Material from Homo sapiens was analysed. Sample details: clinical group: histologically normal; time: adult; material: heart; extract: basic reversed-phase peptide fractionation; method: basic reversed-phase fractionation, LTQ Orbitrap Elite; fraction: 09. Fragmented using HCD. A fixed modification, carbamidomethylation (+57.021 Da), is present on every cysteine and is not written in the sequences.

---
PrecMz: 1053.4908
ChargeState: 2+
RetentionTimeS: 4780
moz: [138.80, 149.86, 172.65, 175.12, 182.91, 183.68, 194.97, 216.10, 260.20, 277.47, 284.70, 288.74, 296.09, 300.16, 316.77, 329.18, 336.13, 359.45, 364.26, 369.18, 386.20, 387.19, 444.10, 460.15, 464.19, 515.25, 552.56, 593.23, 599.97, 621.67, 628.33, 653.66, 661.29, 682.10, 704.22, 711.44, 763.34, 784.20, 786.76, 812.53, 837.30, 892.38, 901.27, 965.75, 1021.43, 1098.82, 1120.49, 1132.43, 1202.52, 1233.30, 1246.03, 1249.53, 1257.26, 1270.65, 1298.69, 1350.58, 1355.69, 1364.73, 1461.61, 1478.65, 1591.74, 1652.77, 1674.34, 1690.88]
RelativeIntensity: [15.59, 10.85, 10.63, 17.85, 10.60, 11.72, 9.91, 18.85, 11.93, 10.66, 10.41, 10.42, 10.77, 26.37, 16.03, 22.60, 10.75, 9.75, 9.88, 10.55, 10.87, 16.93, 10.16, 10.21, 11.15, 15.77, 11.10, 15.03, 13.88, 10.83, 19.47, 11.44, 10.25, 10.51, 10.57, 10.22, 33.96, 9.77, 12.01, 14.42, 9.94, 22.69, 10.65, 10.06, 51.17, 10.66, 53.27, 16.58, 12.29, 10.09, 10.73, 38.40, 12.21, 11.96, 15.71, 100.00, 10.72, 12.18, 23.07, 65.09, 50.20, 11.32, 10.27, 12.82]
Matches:
  ADLSQLQTEVEEAVQ[Deamidated]ECR: 99%
Calculated monoisotopic mass: 2104.9583 Da
Explained intensity: 54%
Bond coverage: 13 of 17
Protein match: Myosin-7 (MYH7, P12883)
Order not shown by the fragments: A1-L3, A13-V14, E16-C17
Fragment assignments: 1350.58 is y11; 1478.65 is y12; 1120.49 is y9; 1021.43 is y8; 1591.74 is y13; 1249.53 is y10; 763.34 is y6; 300.16 is b3; 1461.61 is y12-NH3; 892.38 is y7; 329.18 is int(LSQ); 628.33 is b6; 216.10 is int(SQ); 175.12 is y1; 387.19 is b4; 515.25 is b5; 593.23 is y4; 464.19 is y3; 369.18 is b4-H2O